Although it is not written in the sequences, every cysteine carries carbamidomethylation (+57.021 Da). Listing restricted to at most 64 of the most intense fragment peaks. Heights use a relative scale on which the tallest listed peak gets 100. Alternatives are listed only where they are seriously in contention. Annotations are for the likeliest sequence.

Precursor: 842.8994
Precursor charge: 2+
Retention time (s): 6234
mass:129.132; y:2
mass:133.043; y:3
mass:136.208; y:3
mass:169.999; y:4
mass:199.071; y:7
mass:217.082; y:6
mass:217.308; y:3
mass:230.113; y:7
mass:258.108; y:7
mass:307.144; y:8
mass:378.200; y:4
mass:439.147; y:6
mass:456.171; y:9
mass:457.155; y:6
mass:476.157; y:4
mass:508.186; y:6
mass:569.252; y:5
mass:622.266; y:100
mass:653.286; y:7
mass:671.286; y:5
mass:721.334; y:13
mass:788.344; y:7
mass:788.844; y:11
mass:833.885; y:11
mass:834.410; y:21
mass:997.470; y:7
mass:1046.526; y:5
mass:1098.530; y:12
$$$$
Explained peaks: 307.144 is y2; 622.266 is y4; 721.334 is y5; 834.410 is y6; 1098.530 is y8; 258.108 is b2; 508.186 is y3-NH3; 456.171 is b4-H2O; 457.155 is b4-NH3; 569.252 is b5-H2O; 671.286 is b6-NH3; 230.113 is a2; 833.885 is precursor-H2O²⁺; 199.071 is int ES-H2O; 217.082 is int ES; 378.200 is int ITY; 476.157 is int PW[Dioxidation]C; 133.043 is immonium C(cam)
Proposed sequence: QESEITYLVPW[Dioxidation]CK (prob. 0.90)
Mods: dioxidation on W11
Formula: C75H113N17O25S
Calculated monoisotopic mass: 1683.7814 Da
Mass error: +1.7 ppm
Explained intensity: 81%
Bond coverage: 6 of 12
Protein match: Protein NipSnap homolog 3A (NIPSNAP3A, Q9UFN0)
Residues: 124-136

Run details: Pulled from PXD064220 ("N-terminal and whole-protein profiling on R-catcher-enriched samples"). This sample is of Homo sapiens origin. Sample conditions: material: cell line lysate, R-catcher-enriched proteins; treatment: R-catcher pull-down (N-terminal arginylation binder); extract: whole-protein tryptic digest, high-pH RPLC fractionated; fraction: high-pH fraction 10. Digest: trypsin. Setup: Q Exactive, HCD.